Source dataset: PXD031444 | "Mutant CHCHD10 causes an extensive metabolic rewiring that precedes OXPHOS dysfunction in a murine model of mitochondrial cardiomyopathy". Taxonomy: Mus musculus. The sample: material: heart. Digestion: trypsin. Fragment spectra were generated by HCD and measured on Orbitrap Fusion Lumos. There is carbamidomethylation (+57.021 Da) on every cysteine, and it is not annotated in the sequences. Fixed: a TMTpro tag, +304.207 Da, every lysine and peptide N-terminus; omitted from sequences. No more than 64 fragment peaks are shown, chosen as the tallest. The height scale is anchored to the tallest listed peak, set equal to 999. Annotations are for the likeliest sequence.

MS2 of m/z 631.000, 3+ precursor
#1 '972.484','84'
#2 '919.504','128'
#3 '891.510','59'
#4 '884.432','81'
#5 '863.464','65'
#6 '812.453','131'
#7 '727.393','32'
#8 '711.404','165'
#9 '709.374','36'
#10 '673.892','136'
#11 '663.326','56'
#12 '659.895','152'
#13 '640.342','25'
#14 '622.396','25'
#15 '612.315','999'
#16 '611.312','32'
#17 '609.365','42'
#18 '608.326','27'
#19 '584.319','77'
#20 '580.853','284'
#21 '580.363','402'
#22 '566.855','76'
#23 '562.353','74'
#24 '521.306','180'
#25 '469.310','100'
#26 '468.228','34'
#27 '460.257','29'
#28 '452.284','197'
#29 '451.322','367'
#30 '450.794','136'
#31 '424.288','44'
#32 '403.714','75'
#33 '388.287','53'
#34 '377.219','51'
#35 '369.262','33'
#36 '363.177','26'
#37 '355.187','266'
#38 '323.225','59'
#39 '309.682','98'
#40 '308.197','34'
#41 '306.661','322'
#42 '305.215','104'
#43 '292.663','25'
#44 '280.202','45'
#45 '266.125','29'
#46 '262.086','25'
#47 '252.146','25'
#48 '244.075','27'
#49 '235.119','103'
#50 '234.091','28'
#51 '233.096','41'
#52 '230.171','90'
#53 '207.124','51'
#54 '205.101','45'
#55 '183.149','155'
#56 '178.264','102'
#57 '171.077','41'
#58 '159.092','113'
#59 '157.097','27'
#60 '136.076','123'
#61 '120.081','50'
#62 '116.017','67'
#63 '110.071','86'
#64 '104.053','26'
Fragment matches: y1 +K (451.322), y2 +E (580.363), y3 +M (711.404), y4 +T (812.453), y5 +C (972.484), y8²⁺ +PPL (640.342), b1 +F (452.284), b2 +C (612.315), b3 +P (709.374), b5 +PL (919.504), y2-H2O (562.353), a1 (424.288), a2 (584.319), a5 (891.510), int TM-CO (205.101), int TM (233.096), int CT-CO (234.091), int CT-H2O (244.075), int CT (262.086), int PPL (308.197), int CPPL (468.228), imm(M) (104.053), imm(F) (120.081), tag ion (305.215)
Rank 1: FCPPLCTMEK (very high, 99%)
Cleavages seen: 8 of 9; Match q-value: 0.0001; Protein match: Isobutyryl-CoA dehydrogenase, mitochondrial (Acad8, Q9D7B6)